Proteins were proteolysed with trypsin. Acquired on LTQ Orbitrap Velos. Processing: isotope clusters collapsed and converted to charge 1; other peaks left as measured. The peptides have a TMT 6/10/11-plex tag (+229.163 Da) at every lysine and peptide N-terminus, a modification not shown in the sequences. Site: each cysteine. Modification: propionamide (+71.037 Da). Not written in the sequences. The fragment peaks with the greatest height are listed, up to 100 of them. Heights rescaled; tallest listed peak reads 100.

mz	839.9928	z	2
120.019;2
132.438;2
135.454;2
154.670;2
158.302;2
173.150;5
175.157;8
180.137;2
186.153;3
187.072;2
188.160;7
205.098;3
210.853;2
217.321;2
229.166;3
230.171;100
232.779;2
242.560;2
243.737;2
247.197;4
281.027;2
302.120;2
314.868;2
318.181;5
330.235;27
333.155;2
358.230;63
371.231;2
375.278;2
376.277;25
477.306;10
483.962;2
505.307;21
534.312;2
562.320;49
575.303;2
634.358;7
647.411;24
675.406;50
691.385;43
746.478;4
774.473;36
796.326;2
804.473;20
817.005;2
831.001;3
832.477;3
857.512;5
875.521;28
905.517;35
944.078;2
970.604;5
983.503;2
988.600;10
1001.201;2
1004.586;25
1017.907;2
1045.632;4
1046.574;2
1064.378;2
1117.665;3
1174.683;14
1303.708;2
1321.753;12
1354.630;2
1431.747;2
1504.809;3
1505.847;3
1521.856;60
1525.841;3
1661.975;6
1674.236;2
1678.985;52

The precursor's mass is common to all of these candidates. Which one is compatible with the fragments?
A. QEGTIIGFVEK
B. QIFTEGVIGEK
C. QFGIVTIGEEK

Choose C, QFGIVTIGEEK. b and y ions matched: 5 for A, 6 for B and 18 for C.

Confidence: near certain, 99%
What each peak is:
| m/z | ion |
|---|---|
| 187.072 | int GE |
| 205.098 | int FG |
| 230.171 | tag ion |
| 318.181 | int FGI |
| 330.235 | a1 |
| 358.230 | b1 |
| 371.231 | int GIVT |
| 376.277 | y1 |
| 477.306 | a2 |
| 505.307 | b2 |
| 562.320 | b3 |
| 634.358 | y3 |
| 647.411 | a4 |
| 675.406 | b4 |
| 691.385 | y4 |
| 746.478 | a5 |
| 774.473 | b5 |
| 804.473 | y5 |
| 831.001 | prec-18^2 |
| 857.512 | b6-18 |
| 875.521 | b6 |
| 905.517 | y6 |
| 970.604 | b7-18 |
| 988.600 | b7 |
| 1004.586 | y7 |
| 1045.632 | b8 |
| 1117.665 | y8 |
| 1174.683 | b9 |
| 1303.708 | b10 |
| 1321.753 | y10 |
| 1678.985 | prec |